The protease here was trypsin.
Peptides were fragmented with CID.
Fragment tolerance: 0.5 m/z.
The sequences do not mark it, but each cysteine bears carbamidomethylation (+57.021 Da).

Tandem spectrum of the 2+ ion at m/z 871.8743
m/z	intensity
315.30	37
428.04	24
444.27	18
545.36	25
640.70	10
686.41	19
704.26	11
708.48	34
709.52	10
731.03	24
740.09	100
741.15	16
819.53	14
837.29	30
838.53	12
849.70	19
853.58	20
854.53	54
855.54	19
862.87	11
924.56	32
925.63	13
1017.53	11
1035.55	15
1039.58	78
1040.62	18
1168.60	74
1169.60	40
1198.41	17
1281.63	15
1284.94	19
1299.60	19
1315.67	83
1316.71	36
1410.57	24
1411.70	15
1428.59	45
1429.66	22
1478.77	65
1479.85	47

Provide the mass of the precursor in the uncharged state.
Result 1741.734 Da; calc: (m/z − 1.00728) × 2.

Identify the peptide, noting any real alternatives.
TYYFEDSEYTEPAK, almost certain, 99%

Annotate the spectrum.
740.09 [y12++]; 1315.67 [y11]; 1039.58 [y9]; 1168.60 [y10]; 1478.77 [y12]; 1479.85 [y12 13C]; 1428.59 [b11]; 1169.60 [y10 13C]; 315.30 [y3]; 1316.71 [y11 13C]; 708.48 [y6]; 924.56 [y8]; 545.36 [y5]; 1410.57 [b11-H2O]; 731.03 [y12-H2O++]; 1429.66 [b11 13C]; 686.41 [b5-H2O]; 1299.60 [b10]; 1040.62 [y9 13C]; 444.27 [y4]; 1198.41 [b9]; 1281.63 [b10-H2O]; 1035.55 [b8]; 1411.70 [b11-H2O 13C]; 819.53 [b6 or y7-H2O]; 925.63 [y8 13C]; 704.26 [b5]; 1017.53 [b8-H2O]; 862.87 [parent-H2O++]; 709.52 [y6 13C]

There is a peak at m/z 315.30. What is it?
m/z 315.30 is assigned as y3, that is, the last 3 residues (PAK), charge 1+.

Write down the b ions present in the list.
b5, b8, b9, b10 and b11.